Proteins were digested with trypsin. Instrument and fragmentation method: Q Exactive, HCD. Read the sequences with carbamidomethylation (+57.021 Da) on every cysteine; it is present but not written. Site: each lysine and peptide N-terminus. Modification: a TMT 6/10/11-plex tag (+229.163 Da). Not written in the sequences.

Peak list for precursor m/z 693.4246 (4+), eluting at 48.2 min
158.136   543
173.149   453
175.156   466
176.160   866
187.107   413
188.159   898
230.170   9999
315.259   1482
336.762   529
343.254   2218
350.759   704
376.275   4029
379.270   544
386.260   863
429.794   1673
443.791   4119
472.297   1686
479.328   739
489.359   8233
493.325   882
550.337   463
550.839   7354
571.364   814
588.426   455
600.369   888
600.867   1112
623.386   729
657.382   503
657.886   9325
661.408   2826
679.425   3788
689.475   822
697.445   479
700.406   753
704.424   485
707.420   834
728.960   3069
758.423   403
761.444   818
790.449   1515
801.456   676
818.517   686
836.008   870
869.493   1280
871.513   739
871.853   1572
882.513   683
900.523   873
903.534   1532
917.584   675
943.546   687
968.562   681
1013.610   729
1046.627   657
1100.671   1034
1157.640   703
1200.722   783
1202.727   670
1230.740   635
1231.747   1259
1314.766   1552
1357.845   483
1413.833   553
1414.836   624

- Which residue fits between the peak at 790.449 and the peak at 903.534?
  With a residue mass of 113.084, leucine or isoleucine (L/I) matches the gap of 113.085.

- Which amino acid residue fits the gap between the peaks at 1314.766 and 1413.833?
  With a residue mass of 99.068, valine (V) matches the gap of 99.067.

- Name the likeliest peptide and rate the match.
  IKGEVDVDVPKLEGDLK
How sure: firm, 99%
Competing matches: none found

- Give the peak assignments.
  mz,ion
230.170,whole tag
315.259,a1+
343.254,b1+
350.759,b2++
376.275,y1+
379.270,b3++
443.791,b4++
489.359,y2+
493.325,b5++
550.839,b6++
600.369,b7++
600.867,b7++ isotope
623.386,b11+++
657.886,b8++
661.408,y4+
679.425,y8++
697.445,int. PKLE
707.420,b9++
728.960,y9++
761.444,b15+++
790.449,y5+
836.008,y11++
869.493,int. PKLEGD
903.534,y6+
1046.627,b13-H2O++
1100.671,b6+
1314.766,b8+
1357.845,y8+
1413.833,b9+
1414.836,b9+ isotope